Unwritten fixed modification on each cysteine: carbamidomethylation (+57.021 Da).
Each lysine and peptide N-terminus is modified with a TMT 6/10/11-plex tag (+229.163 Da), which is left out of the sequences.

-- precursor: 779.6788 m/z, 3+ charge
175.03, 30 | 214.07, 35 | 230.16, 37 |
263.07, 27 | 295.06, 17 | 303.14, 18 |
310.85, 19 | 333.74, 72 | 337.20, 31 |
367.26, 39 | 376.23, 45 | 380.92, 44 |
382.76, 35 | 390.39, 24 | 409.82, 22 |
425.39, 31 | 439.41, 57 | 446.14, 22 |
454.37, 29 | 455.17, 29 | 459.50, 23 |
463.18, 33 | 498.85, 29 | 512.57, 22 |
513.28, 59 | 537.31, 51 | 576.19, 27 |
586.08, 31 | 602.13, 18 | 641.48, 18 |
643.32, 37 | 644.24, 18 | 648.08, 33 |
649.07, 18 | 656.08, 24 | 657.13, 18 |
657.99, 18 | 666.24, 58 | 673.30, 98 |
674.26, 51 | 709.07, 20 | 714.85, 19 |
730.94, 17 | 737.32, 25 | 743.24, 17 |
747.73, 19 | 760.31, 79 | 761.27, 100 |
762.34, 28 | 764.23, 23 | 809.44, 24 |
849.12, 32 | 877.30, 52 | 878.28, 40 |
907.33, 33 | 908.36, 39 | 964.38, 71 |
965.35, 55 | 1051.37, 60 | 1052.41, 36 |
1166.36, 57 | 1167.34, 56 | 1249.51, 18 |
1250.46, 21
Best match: HST[Phospho]ELFM[Oxidation]DSGFSPLCQR, probability 0.55; alternatively HS[Phospho]TELFM[Oxidation]DSGFSPLCQR, probability 0.45
Protein's organism: Homo sapiens
Observed mass: 2336.015 Da
Fragment matches (top candidate):
m/z 175.03: y1
m/z 303.14: y2
m/z 333.74: b4-98^2+
m/z 337.20: y5^2+
m/z 367.26: b1
m/z 382.76: b4^2+
m/z 390.39: b5-98^2+
m/z 439.41: b5^2+
m/z 446.14: y3-17
m/z 454.37: y7^2+ or b2
m/z 463.18: y3
m/z 512.57: b6^2+
m/z 537.31: b7-98^2+ or b3-98
m/z 576.19: y4
m/z 666.24: b4-98
m/z 673.30: y5
m/z 674.26: y5 isotope
m/z 730.94: y12^2+
m/z 743.24: y6-17
m/z 760.31: y6
m/z 764.23: b4
m/z 877.30: b5
m/z 907.33: y7
m/z 964.38: y8
m/z 965.35: y8 isotope
m/z 1051.37: y9
m/z 1052.41: y9 isotope
m/z 1166.36: y10

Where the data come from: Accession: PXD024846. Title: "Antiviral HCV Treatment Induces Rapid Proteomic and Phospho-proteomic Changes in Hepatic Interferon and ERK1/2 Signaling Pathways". This sample is of Homo sapiens origin. Sample details: material: liver biopsy; clinical group: chronic hepatitis C virus infection; treatment: before and after direct-acting antiviral therapy mixed in TMT plex. MS/MS acquired on Orbitrap Fusion. MS2 resolution: low (0.5 m/z tolerance).